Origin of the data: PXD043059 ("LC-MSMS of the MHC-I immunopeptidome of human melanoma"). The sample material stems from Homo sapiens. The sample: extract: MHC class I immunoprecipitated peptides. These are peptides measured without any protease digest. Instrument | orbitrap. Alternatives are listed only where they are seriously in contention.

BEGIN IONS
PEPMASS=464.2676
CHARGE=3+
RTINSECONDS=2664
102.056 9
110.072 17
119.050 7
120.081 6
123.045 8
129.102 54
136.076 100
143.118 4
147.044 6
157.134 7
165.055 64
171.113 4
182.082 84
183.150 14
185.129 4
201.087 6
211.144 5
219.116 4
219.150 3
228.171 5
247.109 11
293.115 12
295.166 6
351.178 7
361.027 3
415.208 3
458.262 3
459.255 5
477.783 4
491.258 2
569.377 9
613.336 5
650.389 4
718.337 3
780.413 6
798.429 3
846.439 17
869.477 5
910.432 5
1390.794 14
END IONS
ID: KVFTHQGKVALY (99%)
Elemental formula: C66H103N17O16
Monoisotopic mass: 1389.7769 Da
Mass error: +2.9 ppm
Protein's organism: Homo sapiens
Assignments:
- y1 +Y, 182.082
- y2 +L, 295.166
- y6, 650.389
- y8++ +HQ, 458.262
- b2 +KV, 228.171
- b7, 798.429
- b2-NH3, 211.144
- b7-H2O, 780.413
- p, 1390.794
- int(VA-CO), 143.118
- int(AL-CO), 157.134
- int(VA), 171.113
- int(AL), 185.129
- H immonium, 110.072
- F immonium, 120.081
- Y immonium, 136.076